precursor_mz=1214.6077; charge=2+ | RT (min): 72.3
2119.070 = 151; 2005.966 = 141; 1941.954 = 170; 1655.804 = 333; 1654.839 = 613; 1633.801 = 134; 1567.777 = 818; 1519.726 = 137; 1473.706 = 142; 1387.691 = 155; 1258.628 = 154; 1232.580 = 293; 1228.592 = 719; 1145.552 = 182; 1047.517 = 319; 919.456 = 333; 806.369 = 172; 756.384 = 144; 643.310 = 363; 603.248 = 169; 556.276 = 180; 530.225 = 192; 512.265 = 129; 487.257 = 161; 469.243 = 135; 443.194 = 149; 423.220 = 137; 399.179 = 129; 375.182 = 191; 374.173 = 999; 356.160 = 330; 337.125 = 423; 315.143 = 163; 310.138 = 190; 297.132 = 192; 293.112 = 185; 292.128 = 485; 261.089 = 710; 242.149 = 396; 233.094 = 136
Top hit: EMIISSLSPLEPHSQNEILQY - good, 90%
PTMs: none
Elemental formula: C107H170N26O36S
Precursor error: +0.7 ppm
Matched intensity: 61%
Protein match: N-terminal acetyltransferase A complex subunit NAT1 (NAT1, P12945)
Neutral mass: 2427.201 Da
Peptide ends: one end was not made by the enzyme
Peak annotations: 374.173 b3; 1567.777 y13; 1228.592 y10; 261.089 b2; 292.128 y2-H2O; 242.149 int LQ; 643.310 b6-H2O; 919.456 y16-NH3++; 356.160 b3-H2O; 310.138 y2; 293.112 y2-NH3; 556.276 b5-H2O; 1941.954 y17; 487.257 b4; 2119.070 b19; 756.384 b7-H2O; 2005.966 b18; 423.220 y3; 233.094 a2; 469.243 b4-H2O

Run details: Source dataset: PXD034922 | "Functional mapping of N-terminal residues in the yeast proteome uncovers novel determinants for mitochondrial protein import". The material is from Saccharomyces cerevisiae. IgG affinity purification of protein A-tagged NAT subunits with ribosomes; overnight trypsin digestion; nanoLC C18 50 cm column, 98 min gradient; Q Exactive Plus, positive mode, Top20 data-dependent HCD. Sample conditions: strain: BY4741; material: cells; genotype: ARD1-protein A tagged; treatment: bait Ard1p (NatA); extract: IgG affinity purification of translating ribosomes (sel-TRAP). The peptides result from digestion with trypsin. Fragmentation type: HCD.